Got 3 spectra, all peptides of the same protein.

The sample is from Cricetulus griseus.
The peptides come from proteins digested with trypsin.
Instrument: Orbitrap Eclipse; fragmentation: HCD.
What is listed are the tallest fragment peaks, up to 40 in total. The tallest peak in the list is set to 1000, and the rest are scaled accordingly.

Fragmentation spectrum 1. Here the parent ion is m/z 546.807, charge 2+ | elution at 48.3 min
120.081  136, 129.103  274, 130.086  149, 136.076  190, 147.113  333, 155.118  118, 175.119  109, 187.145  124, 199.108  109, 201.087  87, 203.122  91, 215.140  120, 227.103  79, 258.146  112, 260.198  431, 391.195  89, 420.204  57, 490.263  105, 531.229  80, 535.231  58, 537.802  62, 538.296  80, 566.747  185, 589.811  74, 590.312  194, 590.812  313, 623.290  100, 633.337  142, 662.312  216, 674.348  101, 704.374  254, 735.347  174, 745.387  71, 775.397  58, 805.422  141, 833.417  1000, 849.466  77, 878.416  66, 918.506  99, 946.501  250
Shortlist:
  RDFTLAELK | 0.99
Interpreted peaks: 147.113: y1, 260.198: y2, 633.337: b5, 704.374: b6, 833.417: b7, 946.501: b8, 129.103: y1-H2O, 130.086: y1-NH3, 805.422: a7, 918.506: a8, 537.802: parent-H2O 2+, 538.296: parent-NH3 2+, 187.145: TL-CO internal, 201.087: AE internal, 215.140: TL internal, 120.081: imm(F)

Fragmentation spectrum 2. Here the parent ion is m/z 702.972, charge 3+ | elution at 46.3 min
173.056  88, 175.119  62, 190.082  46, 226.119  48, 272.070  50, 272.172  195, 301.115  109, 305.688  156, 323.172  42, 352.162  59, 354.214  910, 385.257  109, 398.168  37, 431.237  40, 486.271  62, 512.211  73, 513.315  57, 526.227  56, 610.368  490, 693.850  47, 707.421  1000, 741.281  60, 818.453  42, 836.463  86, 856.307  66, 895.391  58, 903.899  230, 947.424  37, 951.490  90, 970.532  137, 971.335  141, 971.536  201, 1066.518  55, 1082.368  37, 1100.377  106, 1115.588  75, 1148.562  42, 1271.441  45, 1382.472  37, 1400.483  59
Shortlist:
  GDQPGAGNDNDDDEPPQLPR | 0.99
Interpreted peaks: 175.119: y1, 272.172: y2, 385.257: y3, 513.315: y4, 610.368: y5, 305.688: y5 2+, 707.421: y6, 354.214: y6 2+, 836.463: y7, 951.490: y8, 1066.518: y9, 903.899: y17 2+, 173.056: b2, 301.115: b3, 398.168: b4, 526.227: b6, 1271.441: b13, 1400.483: b14, 818.453: y7-H2O, 895.391: y17-NH3 2+, 1382.472: b14-H2O, 226.119: QP internal, 323.172: PPQ internal, 512.211: PGAGND internal

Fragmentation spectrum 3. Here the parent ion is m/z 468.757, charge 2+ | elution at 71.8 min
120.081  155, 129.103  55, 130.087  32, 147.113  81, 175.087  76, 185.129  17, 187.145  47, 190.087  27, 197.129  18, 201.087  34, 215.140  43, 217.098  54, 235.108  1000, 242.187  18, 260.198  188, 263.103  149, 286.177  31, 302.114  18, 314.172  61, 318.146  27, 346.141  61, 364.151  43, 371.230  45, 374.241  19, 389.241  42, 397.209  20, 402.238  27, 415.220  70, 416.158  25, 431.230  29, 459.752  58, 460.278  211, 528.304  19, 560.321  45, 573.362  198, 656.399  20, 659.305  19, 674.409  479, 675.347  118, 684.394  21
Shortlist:
  DFTLAELK | 0.99
Interpreted peaks: 147.113: y1, 260.198: y2, 389.241: y3, 460.278: y4, 573.362: y5, 674.409: y6, 263.103: b2, 364.151: b3, 129.103: y1-H2O, 130.087: y1-NH3, 242.187: y2-H2O, 371.230: y3-H2O, 656.399: y6-H2O, 402.238: y7-H2O 2+, 346.141: b3-H2O, 659.305: b6-H2O, 235.108: a2, 459.752: parent-H2O 2+, 185.129: LA internal, 187.145: TL-CO internal, 197.129: TL-H2O internal, 201.087: AE internal, 215.140: TL internal, 286.177: TLA internal, 314.172: LAE internal, 415.220: TLAE internal, 120.081: imm(F)

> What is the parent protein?
Membrane-associated progesterone receptor component 1 (Pgrmc1, A0A3L7H5N7).

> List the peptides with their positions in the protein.
GDQPGAGNDNDDDEPPQLPR (48-67), RDFTLAELK (71-79), DFTLAELK (72-79).

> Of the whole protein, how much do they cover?
The coverage comes to 29 of 195 residues, or 15%.